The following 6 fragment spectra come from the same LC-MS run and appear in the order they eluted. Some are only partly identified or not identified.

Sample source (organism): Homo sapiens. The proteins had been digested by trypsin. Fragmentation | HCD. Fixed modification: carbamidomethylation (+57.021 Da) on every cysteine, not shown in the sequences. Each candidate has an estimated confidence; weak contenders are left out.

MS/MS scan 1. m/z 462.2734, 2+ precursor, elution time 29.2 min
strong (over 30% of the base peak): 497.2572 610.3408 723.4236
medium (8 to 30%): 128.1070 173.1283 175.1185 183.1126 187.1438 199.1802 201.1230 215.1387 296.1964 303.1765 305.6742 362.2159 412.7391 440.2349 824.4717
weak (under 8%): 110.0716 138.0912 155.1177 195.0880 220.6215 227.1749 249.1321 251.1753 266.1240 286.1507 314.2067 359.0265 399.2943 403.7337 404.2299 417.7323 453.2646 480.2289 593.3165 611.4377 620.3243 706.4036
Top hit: VTLIGHQR
Chance of being right: 99%
Fragment assignments: 110.0716 imm. H; 173.1283 a2; 175.1185 y1; 183.1126 b2-H2O; 187.1438 int(TL-CO); 195.0880 int(GH); 199.1802 int(LI-CO); 201.1230 b2; 215.1387 int(TL); 227.1749 int(LI); 249.1321 y4^2; 266.1240 int(HQ); 286.1507 y2-NH3; 296.1964 b3-H2O; 303.1765 y2; 305.6742 y5^2; 314.2067 b3; 362.2159 y6^2; 403.7337 y7-H2O^2; 404.2299 y7-NH3^2; 412.7391 y7^2; 440.2349 y3; 453.2646 p-H2O^2; 480.2289 y4-NH3; 497.2572 y4; 593.3165 y5-NH3; 610.3408 y5; 706.4036 y6-NH3; 723.4236 y6; 824.4717 y7

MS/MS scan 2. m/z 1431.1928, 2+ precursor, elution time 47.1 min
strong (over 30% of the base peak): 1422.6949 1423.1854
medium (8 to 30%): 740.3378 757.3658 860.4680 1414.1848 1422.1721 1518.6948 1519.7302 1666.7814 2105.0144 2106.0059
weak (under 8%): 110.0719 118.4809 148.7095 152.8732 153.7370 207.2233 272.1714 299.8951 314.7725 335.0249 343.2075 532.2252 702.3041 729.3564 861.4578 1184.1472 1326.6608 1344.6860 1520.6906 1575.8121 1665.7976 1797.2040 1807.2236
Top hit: QYALSGHPTQIFPSSSAGGDFQLEAPR
Chance of being right: 60%
Fragment assignments: 110.0719 imm. H; 272.1714 y2; 343.2075 y3; 740.3378 b7-NH3; 757.3658 b7; 860.4680 y7; 1326.6608 b12-NH3; 1422.1721 p-H2O^2; 1422.6949 p-NH3^2; 1423.1854 p-NH3^2 isotope; 1518.6948 y15; 1665.7976 y16; 2105.0144 y20; 2106.0059 y20 isotope

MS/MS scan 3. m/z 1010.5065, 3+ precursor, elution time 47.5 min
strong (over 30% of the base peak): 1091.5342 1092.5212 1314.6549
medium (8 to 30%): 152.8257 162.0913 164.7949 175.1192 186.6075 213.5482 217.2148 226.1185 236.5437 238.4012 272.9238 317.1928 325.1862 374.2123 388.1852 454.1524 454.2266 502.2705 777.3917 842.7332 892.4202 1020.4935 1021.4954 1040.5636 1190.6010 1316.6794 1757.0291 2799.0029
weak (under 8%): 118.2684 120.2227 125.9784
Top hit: ALVQAQHPDWPAPQVEAVAQDQFQGAAR with an M+1 precursor
Chance of being right: 90%
Fragment assignments: 175.1192 y1; 226.1185 int(PQ); 317.1928 y3; 325.1862 int(PQV); 374.2123 y4; 454.2266 int(PQVE); 502.2705 y5; 777.3917 y7; 892.4202 y8; 1020.4935 y9; 1021.4954 y9 isotope; 1091.5342 y10; 1092.5212 y20^2; 1190.6010 y11; 1314.6549 b12

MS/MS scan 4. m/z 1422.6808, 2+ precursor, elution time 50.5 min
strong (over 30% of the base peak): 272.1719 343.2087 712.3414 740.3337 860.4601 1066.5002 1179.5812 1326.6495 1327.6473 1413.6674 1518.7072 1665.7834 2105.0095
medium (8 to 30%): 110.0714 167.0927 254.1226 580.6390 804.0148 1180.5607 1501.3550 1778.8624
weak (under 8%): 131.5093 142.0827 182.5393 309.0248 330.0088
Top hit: [Gln->pyro-Glu]-QYALSGHPTQIFPSSSAGGDFQLEAPR
Chance of being right: 90%
Fragment assignments: 110.0714 imm. H; 272.1719 y2; 343.2087 y3; 712.3414 b13^2; 740.3337 b7; 860.4601 y7; 1066.5002 b10; 1179.5812 b11; 1326.6495 b12; 1327.6473 b12 isotope; 1413.6674 p-H2O^2; 1518.7072 y15; 1665.7834 y16; 1778.8624 y17; 2105.0095 y20

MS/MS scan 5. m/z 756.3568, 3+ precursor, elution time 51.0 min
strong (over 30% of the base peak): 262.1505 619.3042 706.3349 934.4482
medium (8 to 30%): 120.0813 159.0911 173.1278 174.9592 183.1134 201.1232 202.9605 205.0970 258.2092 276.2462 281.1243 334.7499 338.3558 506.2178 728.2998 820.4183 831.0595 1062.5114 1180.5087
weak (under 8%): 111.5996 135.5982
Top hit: EVFGSSLPSNWQDISLEDSR with an M+1 precursor
Chance of being right: 85%
Fragment assignments: 120.0813 imm. F; 159.0911 imm. W; 201.1232 a2; 205.0970 int(FG); 262.1505 y2; 506.2178 y4; 619.3042 y5; 706.3349 y6; 728.2998 int(PSNWQD); 934.4482 y8; 1062.5114 y9

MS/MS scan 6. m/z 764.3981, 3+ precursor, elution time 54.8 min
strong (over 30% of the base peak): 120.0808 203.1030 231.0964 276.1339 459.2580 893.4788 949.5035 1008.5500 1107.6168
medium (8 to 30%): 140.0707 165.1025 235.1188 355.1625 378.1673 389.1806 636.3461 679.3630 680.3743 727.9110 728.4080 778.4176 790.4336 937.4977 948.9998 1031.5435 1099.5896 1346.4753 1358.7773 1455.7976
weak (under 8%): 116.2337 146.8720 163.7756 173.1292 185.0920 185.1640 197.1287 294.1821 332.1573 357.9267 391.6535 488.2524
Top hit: TEFQPSFPHLVAFSSSQLLR
Chance of being right: 90%
Fragment assignments: 120.0808 imm. F; 185.0920 int(PS); 203.1030 a2; 231.0964 b2; 235.1188 int(PH); 276.1339 int(FQ); 332.1573 int(PSF); 378.1673 b3; 727.9110 y13^2; 728.4080 y13^2 isotope; 790.4336 y7; 893.4788 y16^2; 937.4977 y8; 948.9998 y17-NH3^2; 1008.5500 y9; 1107.6168 y10